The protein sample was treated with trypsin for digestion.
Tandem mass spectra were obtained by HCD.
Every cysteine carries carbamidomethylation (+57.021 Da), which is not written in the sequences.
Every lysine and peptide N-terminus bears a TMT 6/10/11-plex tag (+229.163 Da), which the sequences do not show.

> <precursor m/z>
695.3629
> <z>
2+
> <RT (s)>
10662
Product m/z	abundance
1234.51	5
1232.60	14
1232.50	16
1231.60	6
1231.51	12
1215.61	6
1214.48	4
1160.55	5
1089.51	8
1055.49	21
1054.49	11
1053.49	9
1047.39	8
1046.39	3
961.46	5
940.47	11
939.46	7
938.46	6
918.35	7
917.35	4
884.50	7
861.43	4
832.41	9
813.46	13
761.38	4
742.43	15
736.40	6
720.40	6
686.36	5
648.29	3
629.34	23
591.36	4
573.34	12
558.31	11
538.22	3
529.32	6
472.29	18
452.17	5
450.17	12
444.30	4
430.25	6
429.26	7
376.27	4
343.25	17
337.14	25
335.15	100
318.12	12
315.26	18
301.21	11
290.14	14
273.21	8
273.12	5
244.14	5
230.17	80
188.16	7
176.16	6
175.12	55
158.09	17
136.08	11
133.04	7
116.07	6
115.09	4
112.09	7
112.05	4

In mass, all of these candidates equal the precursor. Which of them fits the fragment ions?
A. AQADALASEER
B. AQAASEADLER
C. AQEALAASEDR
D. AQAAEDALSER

C fits best.

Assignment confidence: near certain, 99%
Identified fragments: 175.12 [y1 +R]; 290.14 [y2 +D]; 648.29 [y6]; 761.38 [y7 +L]; 832.41 [y8 +A]; 961.46 [y9 +E]; 1089.51 [y10 +Q]; 301.21 [b1 +A]; 429.26 [b2 +Q]; 558.31 [b3 +E]; 629.34 [b4 +A]; 742.43 [b5 +L]; 813.46 [b6 +A]; 884.50 [b7 +A]; 1215.61 [b10 +SED]; 158.09 [y1-NH3]; 273.12 [y2-NH3]; 273.21 [a1]; 686.36 [precursor-H2O++]; 112.09 [immonium R-NH3]; 230.17 [cleaved tag]